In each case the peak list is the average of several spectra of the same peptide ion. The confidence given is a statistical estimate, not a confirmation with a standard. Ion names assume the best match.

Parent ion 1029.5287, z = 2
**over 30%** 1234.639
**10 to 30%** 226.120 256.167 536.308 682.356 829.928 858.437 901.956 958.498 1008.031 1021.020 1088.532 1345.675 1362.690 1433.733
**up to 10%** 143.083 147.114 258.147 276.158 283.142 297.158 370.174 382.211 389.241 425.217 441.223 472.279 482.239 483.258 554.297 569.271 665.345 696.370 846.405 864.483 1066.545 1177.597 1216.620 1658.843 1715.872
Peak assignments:
  143.083 b1
  147.114 y1
  226.120 int. PQ
  256.167 b2
  258.147 y2-H2O
  276.158 y2
  283.142 int. GPQ
  297.158 int. PQA
  370.174 int. SGPQ
  382.211 b4-H2O
  389.241 y3
  425.217 int. PQAQ
  536.308 y4
  665.345 y5
  696.370 b7
  829.928 y15++
  858.437 y16++
  864.483 y7
  901.956 y17++
  958.498 y18++
  1021.020 precursor-NH3++
  1066.545 y9
  1216.620 y11-H2O
  1234.639 y11
  1345.675 y12-NH3
  1362.690 y12
  1433.733 y13
  1658.843 y15
  1715.872 y16
Leading candidate: [Carbamyl]-VLSGPQAQPASDKAEFIEK [99%]
Elemental formula: C90H144N24O31
Stretches of unproven order: P5-Q6, P9-A10, S11-D12, K13-A14

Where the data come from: The biological material was derived from Escherichia coli. Fragmentation method: HCD.